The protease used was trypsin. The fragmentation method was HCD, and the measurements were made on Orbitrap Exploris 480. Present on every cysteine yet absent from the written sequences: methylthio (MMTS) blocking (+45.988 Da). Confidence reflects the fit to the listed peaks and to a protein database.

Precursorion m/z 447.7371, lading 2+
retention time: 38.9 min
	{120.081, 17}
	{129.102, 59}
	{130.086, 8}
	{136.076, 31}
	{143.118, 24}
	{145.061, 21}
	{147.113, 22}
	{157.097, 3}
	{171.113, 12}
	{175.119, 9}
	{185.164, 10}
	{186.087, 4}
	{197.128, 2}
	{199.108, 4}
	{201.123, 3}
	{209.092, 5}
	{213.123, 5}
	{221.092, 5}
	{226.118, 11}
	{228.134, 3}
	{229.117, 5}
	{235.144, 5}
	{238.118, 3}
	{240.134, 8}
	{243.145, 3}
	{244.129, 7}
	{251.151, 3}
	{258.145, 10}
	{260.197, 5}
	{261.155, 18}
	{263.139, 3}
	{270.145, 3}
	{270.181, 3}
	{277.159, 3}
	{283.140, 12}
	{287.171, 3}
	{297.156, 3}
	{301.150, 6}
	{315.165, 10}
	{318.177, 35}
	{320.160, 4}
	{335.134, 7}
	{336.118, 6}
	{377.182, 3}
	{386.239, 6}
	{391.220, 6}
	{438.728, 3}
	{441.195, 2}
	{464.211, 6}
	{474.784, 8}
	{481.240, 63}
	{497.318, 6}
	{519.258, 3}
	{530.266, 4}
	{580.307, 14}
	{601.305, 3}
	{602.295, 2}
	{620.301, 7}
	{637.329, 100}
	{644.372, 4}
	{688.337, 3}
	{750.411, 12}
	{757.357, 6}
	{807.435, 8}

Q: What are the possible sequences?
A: SGLGVYGNK
Match probability: 0.99

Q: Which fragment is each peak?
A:
129.102 → y1-H2O
130.086 → y1-NH3
136.076 → imm. Y
143.118 → int. GL-CO
145.061 → b2
147.113 → y1
157.097 → int. GV
171.113 → int. GL
221.092 → int. YG
228.134 → int. GLG
235.144 → int. VY-CO
240.134 → b3-H2O
243.145 → y2-H2O
244.129 → y2-NH3
258.145 → b3
261.155 → y2
263.139 → int. VY
270.181 → int. LGV
287.171 → a4
297.156 → b4-H2O
301.150 → y3-NH3
315.165 → b4
318.177 → y3
320.160 → int. GVY
335.134 → int. YGN
377.182 → int. GVYG
438.728 → prec-H2O++
464.211 → y4-NH3
481.240 → y4
580.307 → y5
620.301 → y6-NH3
637.329 → y6
750.411 → y7
807.435 → y8